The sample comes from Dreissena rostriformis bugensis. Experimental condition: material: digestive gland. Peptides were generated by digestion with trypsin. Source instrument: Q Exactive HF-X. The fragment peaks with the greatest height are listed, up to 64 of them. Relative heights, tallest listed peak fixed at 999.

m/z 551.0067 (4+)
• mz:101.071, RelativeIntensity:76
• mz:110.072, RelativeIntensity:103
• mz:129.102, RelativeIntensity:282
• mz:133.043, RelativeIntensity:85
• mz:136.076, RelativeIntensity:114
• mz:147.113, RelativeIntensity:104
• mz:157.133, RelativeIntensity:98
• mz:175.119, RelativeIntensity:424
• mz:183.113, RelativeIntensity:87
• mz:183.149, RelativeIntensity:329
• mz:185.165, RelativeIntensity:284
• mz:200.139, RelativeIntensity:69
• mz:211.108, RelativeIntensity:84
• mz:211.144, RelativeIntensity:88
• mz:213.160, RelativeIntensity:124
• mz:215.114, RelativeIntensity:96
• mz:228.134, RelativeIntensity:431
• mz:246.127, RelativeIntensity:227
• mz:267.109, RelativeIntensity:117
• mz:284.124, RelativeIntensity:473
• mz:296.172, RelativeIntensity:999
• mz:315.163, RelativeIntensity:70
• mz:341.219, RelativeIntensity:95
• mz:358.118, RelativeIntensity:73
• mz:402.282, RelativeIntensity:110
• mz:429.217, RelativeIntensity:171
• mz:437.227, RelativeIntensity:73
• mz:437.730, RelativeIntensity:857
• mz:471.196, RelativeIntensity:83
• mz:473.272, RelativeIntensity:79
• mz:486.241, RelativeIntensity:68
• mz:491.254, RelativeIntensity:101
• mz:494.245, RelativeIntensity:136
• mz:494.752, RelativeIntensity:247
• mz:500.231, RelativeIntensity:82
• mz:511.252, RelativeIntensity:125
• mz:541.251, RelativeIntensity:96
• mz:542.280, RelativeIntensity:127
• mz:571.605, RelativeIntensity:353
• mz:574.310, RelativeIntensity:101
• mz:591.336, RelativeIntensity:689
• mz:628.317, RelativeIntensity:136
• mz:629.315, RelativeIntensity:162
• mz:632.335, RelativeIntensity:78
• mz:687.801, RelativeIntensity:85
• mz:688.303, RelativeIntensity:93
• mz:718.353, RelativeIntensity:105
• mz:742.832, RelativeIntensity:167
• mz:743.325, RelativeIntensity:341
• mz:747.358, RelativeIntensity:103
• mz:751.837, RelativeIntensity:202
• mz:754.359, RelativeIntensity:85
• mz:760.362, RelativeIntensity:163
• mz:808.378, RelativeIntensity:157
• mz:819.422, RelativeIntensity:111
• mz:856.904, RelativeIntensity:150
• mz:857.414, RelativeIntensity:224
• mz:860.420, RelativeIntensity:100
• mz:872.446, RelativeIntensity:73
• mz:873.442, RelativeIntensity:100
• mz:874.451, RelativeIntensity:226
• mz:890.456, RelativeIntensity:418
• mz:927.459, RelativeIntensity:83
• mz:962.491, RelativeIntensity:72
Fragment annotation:
175.12	y_1 +R
402.28	y_3 +VK
632.34	y_5 +DD
747.36	y_6 +D
962.49	y_8 +SK
687.80	y_11 2+ +C[+57.0215]DH
751.84	y_12 2+ +Q
808.38	y_13 2+ +I
856.90	y_14 2+ +P
571.61	y_14 3+
742.83	y_12-H2O 2+
743.33	y_12-NH3 2+
358.12	b_4-H2O
101.07	immonium Q
110.07	immonium H
133.04	immonium C(cam)
688.30	y_11 2+ iso1
Putative peptide: GGTC[+57.0215]IPIQC[+57.0215]DHSKDDDVKR - 0.75; another sequence or form - 0.25
Precursor neutral mass: 2199.998 Da